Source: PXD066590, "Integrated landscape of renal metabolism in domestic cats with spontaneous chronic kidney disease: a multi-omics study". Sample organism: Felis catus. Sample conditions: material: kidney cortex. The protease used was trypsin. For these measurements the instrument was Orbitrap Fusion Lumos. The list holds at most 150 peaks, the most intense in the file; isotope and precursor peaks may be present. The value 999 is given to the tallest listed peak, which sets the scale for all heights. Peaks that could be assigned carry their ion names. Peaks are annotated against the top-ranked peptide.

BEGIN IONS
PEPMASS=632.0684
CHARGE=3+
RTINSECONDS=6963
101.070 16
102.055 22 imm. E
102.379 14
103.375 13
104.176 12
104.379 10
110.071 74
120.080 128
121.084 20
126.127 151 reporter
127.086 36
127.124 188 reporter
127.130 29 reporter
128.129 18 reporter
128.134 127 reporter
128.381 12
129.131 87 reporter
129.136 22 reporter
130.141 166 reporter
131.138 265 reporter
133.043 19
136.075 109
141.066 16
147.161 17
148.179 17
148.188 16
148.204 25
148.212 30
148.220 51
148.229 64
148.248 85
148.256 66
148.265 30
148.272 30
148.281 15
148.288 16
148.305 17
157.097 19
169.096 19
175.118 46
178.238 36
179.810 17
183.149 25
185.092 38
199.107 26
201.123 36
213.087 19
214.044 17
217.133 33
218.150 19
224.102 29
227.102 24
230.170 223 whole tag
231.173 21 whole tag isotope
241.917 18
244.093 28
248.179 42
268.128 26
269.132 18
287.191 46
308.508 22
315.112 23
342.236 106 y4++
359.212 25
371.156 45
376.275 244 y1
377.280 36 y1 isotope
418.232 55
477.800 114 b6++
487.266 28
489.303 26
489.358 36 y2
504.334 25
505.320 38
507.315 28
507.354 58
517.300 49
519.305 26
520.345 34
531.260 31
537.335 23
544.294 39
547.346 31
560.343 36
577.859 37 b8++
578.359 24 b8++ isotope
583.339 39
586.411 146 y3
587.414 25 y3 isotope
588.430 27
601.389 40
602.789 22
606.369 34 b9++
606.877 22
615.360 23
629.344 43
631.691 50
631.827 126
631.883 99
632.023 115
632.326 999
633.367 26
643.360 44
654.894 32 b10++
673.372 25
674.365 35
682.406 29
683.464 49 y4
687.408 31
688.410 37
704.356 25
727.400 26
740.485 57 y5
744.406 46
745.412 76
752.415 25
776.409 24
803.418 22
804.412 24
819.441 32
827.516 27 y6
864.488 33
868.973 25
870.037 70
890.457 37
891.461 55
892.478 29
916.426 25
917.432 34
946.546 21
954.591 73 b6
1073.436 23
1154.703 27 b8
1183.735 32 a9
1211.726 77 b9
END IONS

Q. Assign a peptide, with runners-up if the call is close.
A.
1. [+229.1629]-LREVLNISGPPLK[+229.1629] [99%]

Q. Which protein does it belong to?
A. Cytosol aminopeptidase (LAP3, A0ABI7ZES9), residues 67 to 79.